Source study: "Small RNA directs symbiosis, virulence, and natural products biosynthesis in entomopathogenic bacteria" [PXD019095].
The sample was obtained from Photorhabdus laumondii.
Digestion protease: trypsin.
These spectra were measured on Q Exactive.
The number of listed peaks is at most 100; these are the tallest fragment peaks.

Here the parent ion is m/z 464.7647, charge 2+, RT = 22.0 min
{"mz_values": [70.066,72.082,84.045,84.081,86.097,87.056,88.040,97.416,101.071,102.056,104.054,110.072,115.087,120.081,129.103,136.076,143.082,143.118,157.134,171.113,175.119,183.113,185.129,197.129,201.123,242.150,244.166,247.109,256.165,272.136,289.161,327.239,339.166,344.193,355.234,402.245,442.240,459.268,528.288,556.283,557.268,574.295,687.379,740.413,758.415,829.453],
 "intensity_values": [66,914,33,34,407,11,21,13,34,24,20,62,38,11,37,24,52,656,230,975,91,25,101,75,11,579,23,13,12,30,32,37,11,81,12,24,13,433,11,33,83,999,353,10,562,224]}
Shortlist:
1. VAALN(+0.98)GLNR, probable
Modified residues: deamidation on N5
Calculated monoisotopic mass: 927.5138 Da
Bonds covered: 8 of 8
Taxon: Photorhabdus laumondii
Measured neutral mass: 927.515 Da
Order not shown by the fragments: none
Peak assignments: 72.082 (imm V), 86.097 (imm L/I), 87.056 (imm N), 115.087 (int(AA-CO)), 143.082 (int(AA)), 143.118 (a_2), 157.134 (int(AL-CO)), 171.113 (b_2), 175.119 (y_1), 185.129 (int(AL)), 242.150 (b_3), 256.165 (int(AAL)), 272.136 (y_2-NH3), 289.161 (y_2), 327.239 (a_4), 344.193 (y_6^2), 355.234 (b_4), 402.245 (y_3), 442.240 (y_4-NH3), 459.268 (y_4), 557.268 (y_5-NH3), 574.295 (y_5), 687.379 (y_6), 758.415 (y_7), 829.453 (y_8)